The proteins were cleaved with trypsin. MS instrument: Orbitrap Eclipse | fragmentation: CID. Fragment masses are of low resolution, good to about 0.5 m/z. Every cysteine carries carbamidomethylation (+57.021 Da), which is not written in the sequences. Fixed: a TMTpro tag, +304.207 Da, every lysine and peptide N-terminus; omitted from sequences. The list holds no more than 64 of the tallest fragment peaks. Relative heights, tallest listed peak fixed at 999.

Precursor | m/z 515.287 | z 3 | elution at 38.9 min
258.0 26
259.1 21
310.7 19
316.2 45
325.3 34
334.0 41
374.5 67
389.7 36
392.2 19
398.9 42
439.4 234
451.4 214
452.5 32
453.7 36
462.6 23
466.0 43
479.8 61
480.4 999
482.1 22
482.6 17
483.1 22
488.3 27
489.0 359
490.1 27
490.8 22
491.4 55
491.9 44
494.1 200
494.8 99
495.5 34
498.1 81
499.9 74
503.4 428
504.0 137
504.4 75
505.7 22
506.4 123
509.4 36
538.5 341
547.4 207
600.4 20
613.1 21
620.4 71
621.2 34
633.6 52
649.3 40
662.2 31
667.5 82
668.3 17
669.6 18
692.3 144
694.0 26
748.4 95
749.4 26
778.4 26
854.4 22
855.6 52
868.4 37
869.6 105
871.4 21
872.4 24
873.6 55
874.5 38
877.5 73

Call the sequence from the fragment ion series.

Neutral precursor mass: 1542.839 Da, from m/z 515.287 at charge 3+.

b-ion ladder, read starting at the N-terminus, from a single proton (1.007):
b1 392.2: +391.2 = S with the terminal +304.21
b2 491.4: +99.2 = V
b3 620.4: +129.0 = E
b4 748.4: +128.0 = Q
b5 877.5: +129.1 = E
MH+ less water exceeds the last b ion by 648.3, corresponding to an unresolved gap

Reading, N- to C-terminus: SVEQE{648.3} (unresolved stretches are given as masses).

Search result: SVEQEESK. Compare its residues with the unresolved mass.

- ESK(+304.21): calculated 648.377, observed 648.3
Whole peptide: calculated 1542.839 Da, measured 1542.839.

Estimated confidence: 99%
Assignments: b1 = 392.2 | y4^2+ = 398.9 | b5^2+ = 439.4 | y1 = 451.4 | y1 iso1 = 452.5 | b2 = 491.4 | b6-18^2+ = 494.8 | b6^2+ = 504.0 | y2 or b7-18^2+ = 538.5 | b7^2+ = 547.4 | b3 = 620.4 | b3 iso1 = 621.2 | y3 = 667.5 | y3 iso1 = 668.3 | b4 = 748.4 | b4 iso1 = 749.4 | b5 = 877.5